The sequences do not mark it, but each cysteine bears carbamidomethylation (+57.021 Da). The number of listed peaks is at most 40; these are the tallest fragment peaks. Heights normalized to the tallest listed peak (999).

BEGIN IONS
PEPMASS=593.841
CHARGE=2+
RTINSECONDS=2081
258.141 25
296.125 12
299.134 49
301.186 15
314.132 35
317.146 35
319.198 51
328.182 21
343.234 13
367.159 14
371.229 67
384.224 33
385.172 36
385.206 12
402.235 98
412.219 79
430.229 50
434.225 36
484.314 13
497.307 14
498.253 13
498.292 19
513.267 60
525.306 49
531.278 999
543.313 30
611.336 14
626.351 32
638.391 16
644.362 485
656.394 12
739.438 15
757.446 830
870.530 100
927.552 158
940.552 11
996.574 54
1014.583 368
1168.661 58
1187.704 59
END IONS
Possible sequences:
#1 TASGIIIPDTAK [99%]
Formula: C52H91N13O18
Calculated mass: 1185.6605 Da
Protein match: Co-chaperonin GroES (groES, A0A3M7L5Y8)
Taxon: Chryseobacterium nematophagum
Measured neutral mass: 1185.667 Da
Order not shown by the fragments: T1-A2, T10-K12
Fragment annotation: 299.134 (b4-H2O) | 301.186 (y3-H2O) | 317.146 (b4) | 319.198 (y3) | 371.229 (int SGII) | 385.172 (int PDTA) | 402.235 (a5) | 412.219 (b5-H2O) | 430.229 (b5) | 434.225 (y4) | 513.267 (y5-H2O) | 525.306 (b6-H2O) | 531.278 (y5) | 543.313 (b6) | 626.351 (y6-H2O) | 638.391 (b7-H2O) | 644.362 (y6) | 656.394 (b7) | 739.438 (y7-H2O) | 757.446 (y7) | 870.530 (y8) | 927.552 (y9) | 996.574 (y10-H2O) | 1014.583 (y10)

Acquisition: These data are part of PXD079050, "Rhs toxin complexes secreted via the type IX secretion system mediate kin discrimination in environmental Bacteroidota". Biological source: Chryseobacterium nematophagum. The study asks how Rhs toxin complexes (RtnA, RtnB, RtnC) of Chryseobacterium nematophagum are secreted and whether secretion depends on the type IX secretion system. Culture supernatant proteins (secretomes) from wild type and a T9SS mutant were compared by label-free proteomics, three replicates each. Recorded for this sample: material: culture supernatant (secreted proteins); time: overnight culture; extract: TCA precipitation. The protease used was trypsin. The instrument used was timsTOF HT.